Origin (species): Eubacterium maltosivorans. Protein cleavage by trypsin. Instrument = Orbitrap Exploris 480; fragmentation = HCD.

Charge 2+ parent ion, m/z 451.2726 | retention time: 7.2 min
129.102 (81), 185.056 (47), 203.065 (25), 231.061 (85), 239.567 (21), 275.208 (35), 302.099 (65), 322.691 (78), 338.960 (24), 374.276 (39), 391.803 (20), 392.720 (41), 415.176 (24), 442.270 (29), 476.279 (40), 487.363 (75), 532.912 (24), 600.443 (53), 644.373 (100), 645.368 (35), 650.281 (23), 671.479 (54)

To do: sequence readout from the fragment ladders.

The uncharged mass of the precursor at m/z 451.2726 (2+) is 900.531 Da.

y series read C-terminus first; origin at water plus a proton (19.018):
y2 275.208: +256.190 = a gap consistent with K + K
y3 374.276: +99.068 = V
y4 487.363: +113.087 = L/I
y5 600.443: +113.080 = L/I
y6 671.479: +71.036 = A
From the final y ion to the whole peptide (MH+): 230.06 = a gap consistent with D + D

b ions in order from the N-terminus, measured from a proton (1.007):
b2 231.061: +230.054 = a gap consistent with D + D
b3 302.099: +71.038 = A

Sequence with mass gaps: (230.054 Da)ALLV(256.190 Da). Mass does not tell L from I, so L stands for either.

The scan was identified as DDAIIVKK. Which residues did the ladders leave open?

The gap of 230.054 is DD, calculated 230.054.
The gap of 256.190 is KK, calculated 256.190.
Total: 900.528 Da calculated, 900.531 Da from the precursor.

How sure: very strong, 99%
Peak assignments: 231.061 b2, 129.102 y1-18, 487.363 y4, 302.099 b3, 671.479 y6, 600.443 y5, 374.276 y3, 275.208 y2, 442.270 prec-18^2, 203.065 a2